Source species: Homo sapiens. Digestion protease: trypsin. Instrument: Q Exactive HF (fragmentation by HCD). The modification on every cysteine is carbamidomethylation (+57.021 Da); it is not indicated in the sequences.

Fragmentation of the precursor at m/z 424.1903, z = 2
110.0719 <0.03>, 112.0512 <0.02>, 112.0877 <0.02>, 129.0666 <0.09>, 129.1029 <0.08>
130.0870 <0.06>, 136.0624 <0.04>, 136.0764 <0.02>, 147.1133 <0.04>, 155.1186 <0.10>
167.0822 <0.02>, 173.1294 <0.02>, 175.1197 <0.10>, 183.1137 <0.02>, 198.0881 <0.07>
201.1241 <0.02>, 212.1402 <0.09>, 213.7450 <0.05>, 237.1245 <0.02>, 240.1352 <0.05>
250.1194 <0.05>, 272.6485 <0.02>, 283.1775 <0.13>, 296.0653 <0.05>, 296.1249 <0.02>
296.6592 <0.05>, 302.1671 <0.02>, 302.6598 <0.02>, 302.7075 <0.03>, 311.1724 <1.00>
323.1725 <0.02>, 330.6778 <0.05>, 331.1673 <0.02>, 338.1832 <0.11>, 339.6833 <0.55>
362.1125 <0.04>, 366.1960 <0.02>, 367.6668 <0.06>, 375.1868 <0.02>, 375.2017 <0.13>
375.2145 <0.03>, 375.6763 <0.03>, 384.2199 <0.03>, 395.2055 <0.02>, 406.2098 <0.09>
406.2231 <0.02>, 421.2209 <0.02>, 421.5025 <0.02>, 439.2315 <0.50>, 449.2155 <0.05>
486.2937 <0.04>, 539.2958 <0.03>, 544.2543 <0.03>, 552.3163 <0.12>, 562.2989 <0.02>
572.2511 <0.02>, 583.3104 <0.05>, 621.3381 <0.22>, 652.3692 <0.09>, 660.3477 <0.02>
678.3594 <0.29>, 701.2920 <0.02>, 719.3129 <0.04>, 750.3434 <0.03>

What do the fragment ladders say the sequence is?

A neutral mass of 846.366 Da follows from the precursor at m/z 424.1903 with charge 2+.

y ladder (C-terminus first), start = water + proton (19.018):
y1 175.1197: +156.1019 = R
y2 338.1832: +163.0635 = Y
y3 439.2315: +101.0483 = T
y4 552.3163: +113.0848 = L/I
y5 719.3129: +166.9966 = S(+79.97)
Remainder from the last y ion to MH+: 128.06 = a gap that could be Q, or A + G

The b ladder begins at 1.007 (a proton) and is read from the N-terminus:
b? 129.0666: +128.0593 = a gap that could be Q, or A + G
b? 296.0653: +166.9987 = S(+79.97)

Reading, N- to C-terminus: {128.0593}S[Phospho]LTYR (unresolved stretches are given as masses). I and L are not distinguished.

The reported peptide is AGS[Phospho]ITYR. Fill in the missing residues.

The gap of 128.0593 is AG, calculated 128.059.
The whole peptide comes to 846.364 Da, against 846.366 measured.

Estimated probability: 0.99
Peak identities:
  175.1197 y1+
  338.1832 y2+
  439.2315 y3+
  552.3163 y4+
  719.3129 y5+
  129.0666 b2+
  296.0653 b3+
  421.2209 y3-H2O+
  621.3381 y5-H3PO4+
  678.3594 y6-H3PO4+
  339.6833 y6-H3PO4++
  198.0881 b3-H3PO4+
  311.1724 b4-H3PO4+
  375.2017 p-H3PO4++
  112.0877 R-NH3 immonium
  136.0764 Y immonium